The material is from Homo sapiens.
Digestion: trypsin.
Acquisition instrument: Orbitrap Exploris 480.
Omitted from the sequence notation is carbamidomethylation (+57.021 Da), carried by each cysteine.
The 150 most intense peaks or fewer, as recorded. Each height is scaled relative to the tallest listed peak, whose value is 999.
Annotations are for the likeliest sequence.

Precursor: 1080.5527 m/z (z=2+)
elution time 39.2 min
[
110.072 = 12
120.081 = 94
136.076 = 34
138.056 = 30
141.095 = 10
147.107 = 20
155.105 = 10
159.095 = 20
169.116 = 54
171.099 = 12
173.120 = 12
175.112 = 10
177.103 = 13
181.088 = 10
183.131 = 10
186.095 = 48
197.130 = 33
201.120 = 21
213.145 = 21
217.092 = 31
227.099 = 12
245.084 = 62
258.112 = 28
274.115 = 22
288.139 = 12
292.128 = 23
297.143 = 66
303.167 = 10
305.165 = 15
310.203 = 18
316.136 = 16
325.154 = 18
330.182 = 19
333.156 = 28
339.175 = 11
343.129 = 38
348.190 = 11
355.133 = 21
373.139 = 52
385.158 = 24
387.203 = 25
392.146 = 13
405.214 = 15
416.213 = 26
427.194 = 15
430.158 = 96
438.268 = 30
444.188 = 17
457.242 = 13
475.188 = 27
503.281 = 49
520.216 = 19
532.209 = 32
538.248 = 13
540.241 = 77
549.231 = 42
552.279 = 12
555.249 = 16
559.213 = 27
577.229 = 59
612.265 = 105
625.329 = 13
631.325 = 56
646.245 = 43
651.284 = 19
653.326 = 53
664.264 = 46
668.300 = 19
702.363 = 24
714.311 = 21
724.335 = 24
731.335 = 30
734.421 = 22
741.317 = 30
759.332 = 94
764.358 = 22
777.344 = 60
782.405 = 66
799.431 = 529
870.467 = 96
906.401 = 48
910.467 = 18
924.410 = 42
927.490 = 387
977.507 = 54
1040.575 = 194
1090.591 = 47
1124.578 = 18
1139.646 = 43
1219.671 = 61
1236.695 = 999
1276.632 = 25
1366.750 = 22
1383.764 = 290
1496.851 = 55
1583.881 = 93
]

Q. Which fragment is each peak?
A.
503.281 y4+
799.431 y7+
870.467 y8+
927.490 y9+
1040.575 y10+
1139.646 y11+
1236.695 y12+
1383.764 y13+
1496.851 y14+
1583.881 y15+
373.139 b3+
430.158 b4+
577.229 b5+
664.264 b6+
777.344 b7+
924.410 b8+
782.405 y7-NH3+
910.467 y9-NH3+
1219.671 y12-NH3+
1366.750 y13-NH3+
559.213 b5-H2O+
646.245 b6-H2O+
759.332 b7-H2O+
906.401 b8-H2O+
549.231 a5+
197.130 PV internal
292.128 GFS internal
330.182 FSL-H2O internal
333.156 QGF internal
348.190 FSL internal
405.214 GFSL internal
540.241 PAQNE internal
653.326 PAQNEI internal
120.081 immonium F

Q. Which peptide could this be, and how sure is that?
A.
- DEQGFSLFPVIGAPAQNEIK	0.99

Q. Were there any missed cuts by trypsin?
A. No missed sites.

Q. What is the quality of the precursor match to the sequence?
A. Error in ppm: +0.4 (calculated m/z 1080.5522).